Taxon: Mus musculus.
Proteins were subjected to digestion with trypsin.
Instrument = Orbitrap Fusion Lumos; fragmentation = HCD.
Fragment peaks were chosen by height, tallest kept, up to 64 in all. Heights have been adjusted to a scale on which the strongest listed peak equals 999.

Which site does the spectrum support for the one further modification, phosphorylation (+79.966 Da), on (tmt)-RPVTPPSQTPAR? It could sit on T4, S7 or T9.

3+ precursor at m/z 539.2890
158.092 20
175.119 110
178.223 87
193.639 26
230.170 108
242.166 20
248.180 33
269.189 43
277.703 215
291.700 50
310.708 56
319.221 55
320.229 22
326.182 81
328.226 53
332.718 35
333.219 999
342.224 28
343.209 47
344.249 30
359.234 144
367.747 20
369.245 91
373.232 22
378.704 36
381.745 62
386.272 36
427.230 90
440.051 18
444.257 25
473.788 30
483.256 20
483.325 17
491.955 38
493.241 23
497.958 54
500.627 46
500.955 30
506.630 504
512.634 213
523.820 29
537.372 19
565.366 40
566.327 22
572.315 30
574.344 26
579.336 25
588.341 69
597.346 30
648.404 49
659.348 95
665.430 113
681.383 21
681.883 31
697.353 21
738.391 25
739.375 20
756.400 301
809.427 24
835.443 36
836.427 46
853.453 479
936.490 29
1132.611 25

T4 accounts for y6 at 659.348, y7 at 756.400 and y8 at 853.453, which S7 cannot do. On the basis of y6 at 659.348, y7 at 756.400 and y8 at 853.453, the site that fits is T4, not T9. The peptide is (tmt)-RPVT(ph)PPSQTPAR, with the modification on T4.

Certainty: near certain, 99%
Ions assigned: y1 at 175.119, y3 at 343.209, y4 at 444.257, y5 at 572.315, y6 at 659.348, y7 at 756.400, y7++ at 378.704, y8 at 853.453, y8++ at 427.230, b1 at 386.272, b1++ at 193.639, b2 at 483.325, b2++ at 242.166, b3++ at 291.700, y1-NH3 at 158.092, y3-NH3 at 326.182, y7-H2O at 738.391, y7-NH3 at 739.375, y8-H2O at 835.443, y8-NH3 at 836.427, y9-H3PO4 at 936.490, y11-H3PO4 at 1132.611, b3-NH3 at 565.366, b4-H3PO4 at 665.430, b4-H3PO4++ at 333.219, b5-H3PO4++ at 381.745, b7-H3PO4++ at 473.788, b9-H3PO4++ at 588.341, precursor-H3PO4+++ at 506.630, whole tag at 230.170